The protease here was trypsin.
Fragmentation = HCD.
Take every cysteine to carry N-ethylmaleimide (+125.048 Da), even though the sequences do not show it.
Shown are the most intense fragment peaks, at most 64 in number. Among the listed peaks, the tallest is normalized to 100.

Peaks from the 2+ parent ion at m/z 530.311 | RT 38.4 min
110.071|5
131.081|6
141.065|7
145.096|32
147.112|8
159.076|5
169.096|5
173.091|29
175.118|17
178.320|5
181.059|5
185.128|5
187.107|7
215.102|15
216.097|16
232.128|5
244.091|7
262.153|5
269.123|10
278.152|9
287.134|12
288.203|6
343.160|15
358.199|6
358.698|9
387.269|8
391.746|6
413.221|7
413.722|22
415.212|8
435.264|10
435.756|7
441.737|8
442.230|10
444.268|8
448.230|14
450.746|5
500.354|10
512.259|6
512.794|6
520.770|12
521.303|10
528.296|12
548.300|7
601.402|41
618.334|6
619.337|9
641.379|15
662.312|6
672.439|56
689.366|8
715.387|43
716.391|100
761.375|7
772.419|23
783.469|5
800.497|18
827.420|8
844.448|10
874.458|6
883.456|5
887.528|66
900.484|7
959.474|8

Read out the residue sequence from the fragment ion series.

The precursor ion at m/z 530.311 carries charge 2+, so its neutral mass is 1058.607 Da.

y series (read from the C-terminus; start 19.018, water plus a proton):
y1 175.118: +156.100 = R
y2 288.203: +113.085 = L/I
y3 387.269: +99.066 = V
y4 500.354: +113.085 = L/I
y5 601.402: +101.048 = T
y6 672.439: +71.037 = A
y7 800.497: +128.058 = Q
y8 887.528: +87.031 = S
Subtract the last y ion from the whole peptide (MH+): 172.09 = a gap that may be A + T (this step gives no order)

The b ions, taken from the N-terminus, build up from a proton (1.007):
b2 173.091: +172.084 = a gap that may be A + T (this step gives no order)
b ion 772.419: +599.328 = an unassigned stretch
From the end of the b ladder to the whole peptide (MH+, less water): 269.19 = a gap that may be L/I + R (this step gives no order)

Putting the steps together: [172.084 Da]SQATLVLR. This is not a full sequence. L stands for leucine or isoleucine, which have the same mass.

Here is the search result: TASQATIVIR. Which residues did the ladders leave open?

172.084: TA, 172.085 by calculation
Its calculated mass is 1058.608 Da, and the precursor gives 1058.607.

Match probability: 0.99
Annotation: 887.53 = y8+; 672.44 = y6+; 601.40 = y5+; 145.10 = a2+; 173.09 = b2+; 772.42 = b8+; 800.50 = y7+; 175.12 = y1+; 216.10 = internal SQ; 287.13 = internal ASQ; 435.26 = y8-H2O++; 521.30 = precursor-H2O++; 500.35 = y4+; 269.12 = internal ASQ-H2O; 444.27 = y8++; 387.27 = y3+; 435.76 = y8-NH3++; 141.07 = internal AS-H2O; 131.08 = internal AS-CO; 288.20 = y2+; 391.75 = y7-H2O++; 159.08 = internal AS; 783.47 = y7-NH3+; 232.13 = a3+
Probable co-eluting peptide: VDQPAVWSR, charge 2, m/z 529.27; its peaks: 215.10 = b2+; 262.15 = y2+; 343.16 = b3+; 448.23 = y3+; 618.33 = y5+; 715.39 = y6+